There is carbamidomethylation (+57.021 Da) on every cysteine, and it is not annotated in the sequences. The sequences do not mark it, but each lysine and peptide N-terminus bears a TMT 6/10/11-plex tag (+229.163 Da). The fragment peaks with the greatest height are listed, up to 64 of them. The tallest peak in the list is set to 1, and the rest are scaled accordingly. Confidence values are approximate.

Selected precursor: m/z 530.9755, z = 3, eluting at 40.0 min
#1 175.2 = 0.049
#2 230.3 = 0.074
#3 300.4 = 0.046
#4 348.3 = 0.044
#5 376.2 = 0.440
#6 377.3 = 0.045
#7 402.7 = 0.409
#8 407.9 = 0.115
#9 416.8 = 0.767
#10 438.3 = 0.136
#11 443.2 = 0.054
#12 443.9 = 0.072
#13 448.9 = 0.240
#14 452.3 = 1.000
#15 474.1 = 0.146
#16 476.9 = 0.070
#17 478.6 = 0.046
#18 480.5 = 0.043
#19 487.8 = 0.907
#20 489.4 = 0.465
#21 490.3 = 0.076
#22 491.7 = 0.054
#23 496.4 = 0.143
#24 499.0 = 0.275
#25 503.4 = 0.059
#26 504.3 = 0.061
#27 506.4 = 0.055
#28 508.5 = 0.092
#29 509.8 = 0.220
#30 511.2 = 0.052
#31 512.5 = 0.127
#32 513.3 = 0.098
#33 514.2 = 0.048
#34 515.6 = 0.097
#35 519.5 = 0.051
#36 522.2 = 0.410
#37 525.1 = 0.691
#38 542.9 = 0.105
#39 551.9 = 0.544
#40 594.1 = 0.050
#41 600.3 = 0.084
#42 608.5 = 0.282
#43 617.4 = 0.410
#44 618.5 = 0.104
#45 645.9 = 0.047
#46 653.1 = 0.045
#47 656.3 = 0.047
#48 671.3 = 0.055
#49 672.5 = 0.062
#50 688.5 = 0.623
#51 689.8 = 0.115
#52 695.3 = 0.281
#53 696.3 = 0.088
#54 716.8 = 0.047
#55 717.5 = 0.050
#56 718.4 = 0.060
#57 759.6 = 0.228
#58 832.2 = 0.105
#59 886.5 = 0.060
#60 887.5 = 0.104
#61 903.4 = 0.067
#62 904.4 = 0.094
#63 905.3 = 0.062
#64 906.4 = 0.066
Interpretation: AHAADHAAQLK, high
Mods: only the fixed ones
Formula: C64[13C]8H117N19[15N]2O19
Intensity explained: 67%
Precursor neutral mass: 1589.905 Da
Order not shown by the fragments: none
Peak labels:
#1 175.2 = 0.049 unknown
#2 230.3 = 0.074 unknown
#3 300.4 = 0.046 unknown
#4 348.3 = 0.044 b5(2+)
#5 376.2 = 0.440 y1
#6 377.3 = 0.045 y1 isotope
#7 402.7 = 0.409 unknown
#8 407.9 = 0.115 b6-H2O(2+)
#9 416.8 = 0.767 b6(2+)
#10 438.3 = 0.136 b2
#11 443.2 = 0.054 unknown
#12 443.9 = 0.072 unknown
#13 448.9 = 0.240 y6(2+)
#14 452.3 = 1.000 b7(2+)
#15 474.1 = 0.146 unknown
#16 476.9 = 0.070 unknown
#17 478.6 = 0.046 unknown
#18 480.5 = 0.043 unknown
#19 487.8 = 0.907 b8(2+)
#20 489.4 = 0.465 y2
#21 490.3 = 0.076 y2 isotope
#22 491.7 = 0.054 unknown
#23 496.4 = 0.143 unknown
#24 499.0 = 0.275 unknown
#25 503.4 = 0.059 unknown
#26 504.3 = 0.061 unknown
#27 506.4 = 0.055 y7(2+)
#28 508.5 = 0.092 unknown
#29 509.8 = 0.220 unknown
#30 511.2 = 0.052 unknown
#31 512.5 = 0.127 unknown
#32 513.3 = 0.098 unknown
#33 514.2 = 0.048 unknown
#34 515.6 = 0.097 unknown
#35 519.5 = 0.051 unknown
#36 522.2 = 0.410 unknown
#37 525.1 = 0.691 precursor-H2O(3+)
#38 542.9 = 0.105 b9-H2O(2+)
#39 551.9 = 0.544 b9(2+)
#40 594.1 = 0.050 unknown
#41 600.3 = 0.084 unknown
#42 608.5 = 0.282 b10(2+)
#43 617.4 = 0.410 y3
#44 618.5 = 0.104 y3 isotope
#45 645.9 = 0.047 y10(2+)
#46 653.1 = 0.045 unknown
#47 656.3 = 0.047 unknown
#48 671.3 = 0.055 unknown
#49 672.5 = 0.062 unknown
#50 688.5 = 0.623 y4
#51 689.8 = 0.115 unknown
#52 695.3 = 0.281 b5
#53 696.3 = 0.088 b5 isotope
#54 716.8 = 0.047 unknown
#55 717.5 = 0.050 unknown
#56 718.4 = 0.060 unknown
#57 759.6 = 0.228 y5
#58 832.2 = 0.105 unknown
#59 886.5 = 0.060 unknown
#60 887.5 = 0.104 unknown
#61 903.4 = 0.067 b7
#62 904.4 = 0.094 unknown
#63 905.3 = 0.062 unknown
#64 906.4 = 0.066 unknown

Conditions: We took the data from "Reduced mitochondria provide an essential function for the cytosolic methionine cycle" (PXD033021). The material is from Paratrimastix pyriformis. The sample: material: cells; tmt channels: differential centrifugation subcellular fractions (LOPIT). Protease for the digest: trypsin. The instrument was Orbitrap Fusion, and the fragmentation method was CID. Low-resolution MS/MS; allow 0.5 m/z on fragment masses.